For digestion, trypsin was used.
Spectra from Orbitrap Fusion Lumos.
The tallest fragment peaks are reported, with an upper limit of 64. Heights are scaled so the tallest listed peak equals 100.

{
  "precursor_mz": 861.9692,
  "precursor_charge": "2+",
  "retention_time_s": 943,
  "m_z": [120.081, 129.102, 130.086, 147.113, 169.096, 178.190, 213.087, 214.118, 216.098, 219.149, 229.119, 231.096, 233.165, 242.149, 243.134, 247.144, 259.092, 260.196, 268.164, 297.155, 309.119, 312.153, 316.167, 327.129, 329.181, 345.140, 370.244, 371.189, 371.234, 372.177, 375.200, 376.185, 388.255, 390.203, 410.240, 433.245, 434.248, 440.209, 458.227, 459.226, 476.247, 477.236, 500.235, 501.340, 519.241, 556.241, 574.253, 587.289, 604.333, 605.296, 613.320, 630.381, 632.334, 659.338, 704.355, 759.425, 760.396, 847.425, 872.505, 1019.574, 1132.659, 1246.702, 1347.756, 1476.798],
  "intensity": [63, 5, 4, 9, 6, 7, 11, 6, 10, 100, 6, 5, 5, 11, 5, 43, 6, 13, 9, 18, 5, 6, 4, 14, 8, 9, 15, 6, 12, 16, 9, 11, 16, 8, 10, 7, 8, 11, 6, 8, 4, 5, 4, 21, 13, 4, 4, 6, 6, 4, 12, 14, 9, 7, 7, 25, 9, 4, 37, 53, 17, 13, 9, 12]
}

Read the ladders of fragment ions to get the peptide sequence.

Precursor m/z 861.9692, charge 2+, neutral mass 1721.924 Da.

y ladder from the C-terminus, baseline water + proton = 19.018:
y1 147.113: +128.095 = K
y2 260.196: +113.083 = L/I
y3 388.255: +128.059 = Q
y4 501.340: +113.085 = L/I
y5 630.381: +129.041 = E
y6 759.425: +129.044 = E
y7 872.505: +113.080 = L/I
y8 1019.574: +147.069 = F
y9 1132.659: +113.085 = L/I
y10 1246.702: +114.043 = N
y11 1347.756: +101.054 = T
y12 1476.798: +129.042 = E
End of the y ladder to MH+: 246.13 = tentatively F + V, order unknown

Take a proton (1.007) as the start and read the b series from the N-terminus:
b2 247.144: +246.137 = tentatively F + V, order unknown
b3 376.185: +129.041 = E
b4 477.236: +101.051 = T
b6 704.355: +227.119 = tentatively A + R, or L/I + N, or Q + V, order unknown

These singly charged ions give only part of the sequence: <246.137>ETNLFLEELQLK. Leu and Ile weigh the same, so both are written L.

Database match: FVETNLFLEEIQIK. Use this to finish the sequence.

The gap of 246.137 is FV, calculated 246.137.
Whole peptide: calculated 1721.924 Da, measured 1721.924.

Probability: 99%
Ion assignments:
147.11	y1
260.20	y2
388.26	y3
501.34	y4
630.38	y5
759.43	y6
872.51	y7
1019.57	y8
1132.66	y9
1246.70	y10
1347.76	y11
1476.80	y12
247.14	b2
376.19	b3
477.24	b4
704.36	b6
129.10	y1-H2O
130.09	y1-NH3
370.24	y3-H2O
459.23	b4-H2O
574.25	b5-NH3
219.15	a2
213.09	ET-H2O internal
216.10	TN internal
229.12	VE internal
231.10	ET internal
242.15	IQ internal
243.13	LE internal
259.09	EE internal
327.13	ETN-H2O internal
329.18	TNL internal
345.14	ETN internal
371.19	EIQ internal
372.18	LEE internal
375.20	NLF internal
390.20	FLE internal
458.23	ETNL internal
476.25	TNLF internal
500.24	EEIQ internal
519.24	FLEE internal
120.08	Imm-F